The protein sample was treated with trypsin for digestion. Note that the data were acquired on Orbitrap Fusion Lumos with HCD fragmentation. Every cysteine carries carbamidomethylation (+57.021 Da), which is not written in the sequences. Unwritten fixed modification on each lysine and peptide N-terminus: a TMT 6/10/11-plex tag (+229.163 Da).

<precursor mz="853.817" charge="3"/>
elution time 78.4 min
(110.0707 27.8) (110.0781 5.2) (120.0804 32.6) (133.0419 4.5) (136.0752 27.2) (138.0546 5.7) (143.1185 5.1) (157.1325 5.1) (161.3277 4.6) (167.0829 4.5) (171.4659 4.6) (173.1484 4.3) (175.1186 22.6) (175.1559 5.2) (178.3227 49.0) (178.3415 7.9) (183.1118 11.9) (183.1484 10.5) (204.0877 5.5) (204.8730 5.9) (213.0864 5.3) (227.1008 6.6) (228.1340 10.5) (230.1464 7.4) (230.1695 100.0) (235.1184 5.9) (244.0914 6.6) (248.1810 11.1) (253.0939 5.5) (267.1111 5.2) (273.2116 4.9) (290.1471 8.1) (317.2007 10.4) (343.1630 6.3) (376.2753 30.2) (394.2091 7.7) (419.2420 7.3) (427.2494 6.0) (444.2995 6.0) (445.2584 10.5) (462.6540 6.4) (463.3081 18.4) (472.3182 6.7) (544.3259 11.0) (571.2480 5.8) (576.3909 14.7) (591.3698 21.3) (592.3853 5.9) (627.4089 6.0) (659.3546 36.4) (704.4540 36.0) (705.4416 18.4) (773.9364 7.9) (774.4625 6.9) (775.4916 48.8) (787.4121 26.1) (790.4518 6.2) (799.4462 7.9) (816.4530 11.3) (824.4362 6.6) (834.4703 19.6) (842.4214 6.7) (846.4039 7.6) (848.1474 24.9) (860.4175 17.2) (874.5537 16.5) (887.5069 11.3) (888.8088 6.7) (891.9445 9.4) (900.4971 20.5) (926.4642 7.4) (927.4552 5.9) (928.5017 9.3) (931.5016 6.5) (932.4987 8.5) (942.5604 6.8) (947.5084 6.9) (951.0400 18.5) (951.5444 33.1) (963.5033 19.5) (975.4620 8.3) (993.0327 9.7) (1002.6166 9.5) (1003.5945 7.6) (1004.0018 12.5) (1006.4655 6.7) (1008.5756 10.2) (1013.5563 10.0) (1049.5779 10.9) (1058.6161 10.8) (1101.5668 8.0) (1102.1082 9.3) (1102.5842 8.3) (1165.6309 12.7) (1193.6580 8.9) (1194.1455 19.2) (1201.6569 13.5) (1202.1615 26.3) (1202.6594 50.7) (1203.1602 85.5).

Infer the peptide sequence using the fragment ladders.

The precursor, m/z 853.817 with charge state 3+, has neutral mass 2558.429 Da.

Starting from water plus a proton (19.018), the y series reads from the C-terminus:
y1 376.2753: +357.2575 = K(+229.16)
y2 463.3081: +87.0328 = S
y3 576.3909: +113.0828 = L/I
y4 705.4416: +129.0507 = E
y5 834.4703: +129.0287 = E
y6 963.5033: +129.0330 = E
Between the last y ion and the whole peptide (MH+): 1595.93 = unidentified residues

b ladder from the N-terminus, baseline proton = 1.007:
b1 317.2007: +316.1934 = S with the terminal +229.16
b2 445.2584: +128.0577 = Q
b3 544.3259: +99.0675 = V
b4 659.3546: +115.0287 = D
b5 787.4121: +128.0575 = Q
b6 900.4971: +113.0850 = L/I

Between the cleavages of b 900.4971 and y 963.5033, by the precursor mass: 696.44 = unidentified residues

Sequence with mass gaps: SQVDQL<gap 696.44>EEELSK. Mass does not tell L from I, so L stands for either.

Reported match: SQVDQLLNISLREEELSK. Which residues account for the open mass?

LNISLR weighs 696.428, for the gap of 696.44.
Total: 2558.432 Da calculated, 2558.429 Da from the precursor.

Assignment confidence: 99%
Identified fragments: 230.1695 -> whole tag | 317.2007 -> b1+ | 343.1630 -> internal QVD | 376.2753 -> y1+ | 427.2494 -> b2-H2O+ | 445.2584 -> b2+ | 463.3081 -> y2+ | 544.3259 -> b3+ | 576.3909 -> y3+ | 659.3546 -> b4+ | 705.4416 -> y4+ | 773.9364 -> y11++ | 787.4121 -> b5+ | 790.4518 -> b12-NH3++ | 816.4530 -> y5-H2O+ | 834.4703 -> y5+ | 848.1474 -> parent-NH3+++ | 900.4971 -> b6+ | 951.0400 -> y14++ | 951.5444 -> y14++ isotope | 963.5033 -> y6+ | 1008.5756 -> y15++ | 1049.5779 -> y16-NH3++ | 1102.5842 -> y7-NH3+